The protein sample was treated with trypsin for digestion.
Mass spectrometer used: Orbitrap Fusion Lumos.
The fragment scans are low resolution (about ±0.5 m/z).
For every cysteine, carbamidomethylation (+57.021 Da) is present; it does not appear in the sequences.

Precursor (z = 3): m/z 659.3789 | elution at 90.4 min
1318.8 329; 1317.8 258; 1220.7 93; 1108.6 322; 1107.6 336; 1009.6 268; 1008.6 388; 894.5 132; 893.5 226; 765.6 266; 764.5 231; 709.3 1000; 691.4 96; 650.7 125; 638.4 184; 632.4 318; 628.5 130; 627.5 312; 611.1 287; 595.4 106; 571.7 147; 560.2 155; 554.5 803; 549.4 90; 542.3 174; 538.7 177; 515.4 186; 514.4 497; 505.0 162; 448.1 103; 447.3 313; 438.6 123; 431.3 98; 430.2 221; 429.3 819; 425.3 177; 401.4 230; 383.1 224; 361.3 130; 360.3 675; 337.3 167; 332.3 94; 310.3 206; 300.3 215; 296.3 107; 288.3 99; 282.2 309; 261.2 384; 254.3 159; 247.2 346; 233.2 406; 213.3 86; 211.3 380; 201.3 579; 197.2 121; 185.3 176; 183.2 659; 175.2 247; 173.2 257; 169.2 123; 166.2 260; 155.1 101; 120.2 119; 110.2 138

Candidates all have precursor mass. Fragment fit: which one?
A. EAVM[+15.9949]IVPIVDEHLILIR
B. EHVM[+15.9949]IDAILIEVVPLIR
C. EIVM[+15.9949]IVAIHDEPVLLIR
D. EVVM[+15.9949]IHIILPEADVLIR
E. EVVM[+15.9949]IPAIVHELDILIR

A fits best. Per candidate, the matched b and y ions number 21 for A, 5 for B, 6 for C, 4 for D and 11 for E.

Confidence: 99%
Identified fragments: y12^2 at 709.3, b4-18 at 429.3, y9^2 at 554.5, b2 or y3^2 at 201.3, y4 at 514.4, y8 at 1008.6, y9 at 1107.6, b4 at 447.3, y5 at 627.5, b3-18 at 282.2, y10^2 at 611.1, y8 isotope at 1009.6, y13^2 at 765.6, y11 at 1317.8, a2 at 173.2, y1 at 175.2, y6 at 764.5, y3 at 401.4, y7 at 893.5, y6^2 at 383.1, b4-18 isotope at 430.2, b3 at 300.3, y4 isotope at 515.4, b10^2 or b5-18 at 542.3, y8^3 at 337.3, y8^2 at 505.0, b5 at 560.2, H immonium at 110.2, y7 isotope at 894.5, y5 isotope at 628.5, b4 isotope at 448.1, y2 at 288.3, y10 at 1220.7